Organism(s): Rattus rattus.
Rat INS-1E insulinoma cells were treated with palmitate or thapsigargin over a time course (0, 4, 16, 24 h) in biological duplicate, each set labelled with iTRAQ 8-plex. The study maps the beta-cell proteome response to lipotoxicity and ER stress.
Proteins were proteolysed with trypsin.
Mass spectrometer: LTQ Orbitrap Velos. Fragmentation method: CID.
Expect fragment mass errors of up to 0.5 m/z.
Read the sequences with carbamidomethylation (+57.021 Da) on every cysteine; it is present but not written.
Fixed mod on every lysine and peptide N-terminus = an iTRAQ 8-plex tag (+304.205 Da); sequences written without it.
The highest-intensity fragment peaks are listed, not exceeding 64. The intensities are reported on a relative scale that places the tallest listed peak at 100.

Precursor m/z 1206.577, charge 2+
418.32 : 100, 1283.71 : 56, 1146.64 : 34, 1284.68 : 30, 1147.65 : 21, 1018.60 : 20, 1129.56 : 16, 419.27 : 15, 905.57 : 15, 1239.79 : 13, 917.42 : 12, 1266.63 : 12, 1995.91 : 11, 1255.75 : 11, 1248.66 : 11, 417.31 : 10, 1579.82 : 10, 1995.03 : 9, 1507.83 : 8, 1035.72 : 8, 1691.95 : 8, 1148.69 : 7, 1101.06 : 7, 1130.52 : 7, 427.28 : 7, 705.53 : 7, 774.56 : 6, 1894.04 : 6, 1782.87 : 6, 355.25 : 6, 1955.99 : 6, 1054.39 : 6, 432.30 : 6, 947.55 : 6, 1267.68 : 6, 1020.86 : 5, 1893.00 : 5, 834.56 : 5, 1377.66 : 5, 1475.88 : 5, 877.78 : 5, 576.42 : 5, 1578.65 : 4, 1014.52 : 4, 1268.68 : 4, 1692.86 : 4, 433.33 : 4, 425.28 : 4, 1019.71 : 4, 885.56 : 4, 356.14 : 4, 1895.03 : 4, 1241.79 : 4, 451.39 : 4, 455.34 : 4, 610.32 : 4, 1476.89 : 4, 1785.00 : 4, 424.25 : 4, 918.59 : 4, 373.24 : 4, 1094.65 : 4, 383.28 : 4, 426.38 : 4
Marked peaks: [(373.24, "y_3 +CPP"), (1129.56, "y_9"), (1266.63, "y_10 +H"), (1507.83, "y_12 +LQ"), (1578.65, "y_13 +A"), (1995.03, "y_17"), (418.32, "b_1 +I"), (576.42, "b_3 +SA"), (705.53, "b_4 +E"), (834.56, "b_5 +E"), (905.57, "b_6 +A"), (1018.60, "b_7 +L"), (1146.64, "b_8 +Q"), (1283.71, "b_9 +H"), (1893.00, "b_14"), (355.25, "y_3-H2O"), (1014.52, "y_8-H2O"), (1248.66, "y_10-H2O"), (1377.66, "y_11-NH3"), (1255.75, "a_9"), (419.27, "b_1 M+1"), (1019.71, "b_7 M+1"), (1130.52, "y_9 M+1"), (1147.65, "b_8 M+1"), (1267.68, "y_10 M+1"), (1284.68, "b_9 M+1"), (1894.04, "b_14 M+1"), (1995.91, "y_17 M+1")]
Plausible peptides:
1. ISAEEALQHPYFSDFCPP [0.99]
Intensity explained: 68%
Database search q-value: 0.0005
From protein: Cyclin-dependent kinase 5 (Cdk5, Q03114)
Protein positions: 275-292
Residues whose order the peaks leave open: S2-A3, P10-D14, C16-P18